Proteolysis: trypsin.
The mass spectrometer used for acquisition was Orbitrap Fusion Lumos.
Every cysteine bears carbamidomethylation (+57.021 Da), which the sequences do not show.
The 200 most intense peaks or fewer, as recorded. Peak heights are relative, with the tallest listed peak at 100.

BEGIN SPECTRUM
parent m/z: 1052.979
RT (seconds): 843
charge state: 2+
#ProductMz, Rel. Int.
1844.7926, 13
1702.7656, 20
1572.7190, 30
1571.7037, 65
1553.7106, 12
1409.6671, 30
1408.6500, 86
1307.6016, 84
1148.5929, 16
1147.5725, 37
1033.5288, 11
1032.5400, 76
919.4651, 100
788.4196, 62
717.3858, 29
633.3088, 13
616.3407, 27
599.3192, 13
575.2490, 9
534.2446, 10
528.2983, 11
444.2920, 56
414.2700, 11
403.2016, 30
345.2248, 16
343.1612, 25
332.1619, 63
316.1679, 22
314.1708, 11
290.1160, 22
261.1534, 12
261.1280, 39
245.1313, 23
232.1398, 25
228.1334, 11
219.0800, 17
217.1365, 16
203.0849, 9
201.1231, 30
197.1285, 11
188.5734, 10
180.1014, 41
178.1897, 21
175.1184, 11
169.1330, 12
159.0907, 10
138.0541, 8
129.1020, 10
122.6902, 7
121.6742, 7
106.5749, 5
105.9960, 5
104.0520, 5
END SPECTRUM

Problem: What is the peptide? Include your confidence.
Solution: LM[Oxidation]AAMYTCDIMATGDVLGR
Certainty: 98%
Other contenders: none

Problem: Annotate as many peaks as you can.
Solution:
- 104.05: M immonium
- 175.12: y1
- 197.13: b2-64
- 203.08: int(AM)
- 217.14: int(IM-28)
- 219.08: int(M[Oxidation]A)
- 232.14: y2
- 245.13: int(IM)
- 261.13: b2
- 290.12: int(M[Oxidation]AA)
- 316.17: int(IMA)
- 332.16: b3
- 345.22: y3
- 403.20: b4
- 444.29: y4
- 534.24: b5
- 599.32: y6-17
- 616.34: y6
- 633.31: b6-64
- 717.39: y7
- 788.42: y8
- 919.47: y9
- 1032.54: y10
- 1147.57: y11
- 1307.60: y12
- 1408.65: y13
- 1553.71: y14-18
- 1571.70: y14
- 1572.72: y14+i
- 1702.77: y15

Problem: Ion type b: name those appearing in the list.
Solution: b2, b3, b4 and b5.